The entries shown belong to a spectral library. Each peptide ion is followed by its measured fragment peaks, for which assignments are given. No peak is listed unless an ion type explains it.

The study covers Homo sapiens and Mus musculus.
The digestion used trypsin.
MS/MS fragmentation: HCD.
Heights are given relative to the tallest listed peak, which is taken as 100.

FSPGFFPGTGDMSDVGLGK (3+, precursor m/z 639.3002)
120.081(100) = immonium F;129.102(43) = y1-H2O;130.086(25) = y1-NH3;147.112(38) = y1;204.134(18) = y2;207.113(22) = a2;
235.109(16) = b2;302.150(28) = internal PGF;374.239(20) = y4;389.183(12) = b4;449.220(18) = internal PGFF;473.311(16) = y5;
588.334(13) = y6;617.296(14) = y13(2+);675.361(43) = y7;806.401(21) = y8;876.389(11) = y18-NH3(2+);921.436(15) = y9;
978.454(22) = y10;1215.574(17) = y13-H2O;1233.571(10) = y13
Conf.: very high

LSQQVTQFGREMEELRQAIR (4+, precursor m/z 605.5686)
120.080(9) = immonium F;173.128(19) = a2;175.119(14) = y1;183.113(3) = b2-H2O;201.123(12) = b2;216.097(8) = internal SQ;
257.124(3) = internal QQ;311.172(4) = b3-H2O;344.157(3) = internal SQQ;378.745(26) = y6(2+);443.269(9) = y7(2+);457.242(3) = b4;
496.597(4) = y12(3+);545.616(8) = y13(3+);573.301(4) = b10(2+);588.304(11) = y14(3+);621.987(52) = y15(3+);655.011(57) = y16(3+);
697.697(88) = y17(3+);740.381(51) = y18(3+);769.394(100) = y19(3+);809.411(5) = y13-NH3(2+);873.439(4) = y14-NH3(2+);923.967(9) = y15-NH3(2+);
932.474(3) = b8;973.504(3) = y16-NH3(2+);1037.531(3) = y17-NH3(2+)
Conf.: very high